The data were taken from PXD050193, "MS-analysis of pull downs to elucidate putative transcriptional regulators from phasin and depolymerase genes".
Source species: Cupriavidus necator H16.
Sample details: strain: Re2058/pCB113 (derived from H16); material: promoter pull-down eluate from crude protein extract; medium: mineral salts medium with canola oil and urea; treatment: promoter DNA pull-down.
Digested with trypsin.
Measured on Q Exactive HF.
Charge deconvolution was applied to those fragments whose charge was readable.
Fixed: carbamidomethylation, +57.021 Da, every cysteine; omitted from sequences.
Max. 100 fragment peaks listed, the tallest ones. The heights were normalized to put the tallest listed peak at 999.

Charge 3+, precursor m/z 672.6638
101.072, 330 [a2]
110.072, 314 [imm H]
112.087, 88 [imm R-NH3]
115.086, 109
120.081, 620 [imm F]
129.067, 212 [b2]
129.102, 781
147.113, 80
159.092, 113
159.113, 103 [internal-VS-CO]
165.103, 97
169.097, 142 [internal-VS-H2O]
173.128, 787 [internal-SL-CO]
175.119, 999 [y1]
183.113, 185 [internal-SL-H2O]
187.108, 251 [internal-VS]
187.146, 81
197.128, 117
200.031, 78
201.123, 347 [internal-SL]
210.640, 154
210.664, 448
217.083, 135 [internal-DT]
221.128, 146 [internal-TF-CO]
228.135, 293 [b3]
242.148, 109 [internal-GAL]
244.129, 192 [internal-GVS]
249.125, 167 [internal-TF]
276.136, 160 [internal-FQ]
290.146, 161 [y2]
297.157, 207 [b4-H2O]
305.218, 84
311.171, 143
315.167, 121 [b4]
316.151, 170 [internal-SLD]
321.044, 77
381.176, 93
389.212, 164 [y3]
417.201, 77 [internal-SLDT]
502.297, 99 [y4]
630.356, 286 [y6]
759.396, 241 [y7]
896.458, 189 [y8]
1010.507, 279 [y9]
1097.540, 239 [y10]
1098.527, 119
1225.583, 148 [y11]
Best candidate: AGVSLDTFQSNHEGALVDR (99%)
Molecular formula: C85H134N26O31 | Theoretical neutral mass: 2014.9708 Da | Precursor error: -0.6 ppm | Explained intensity: 76% | Cleavages seen: 13 of 18 | Taxon: Cupriavidus necator | Neutral mass: 2014.970 Da | Residues the ladder does not order: A1-G2, L5-F8, G14-A15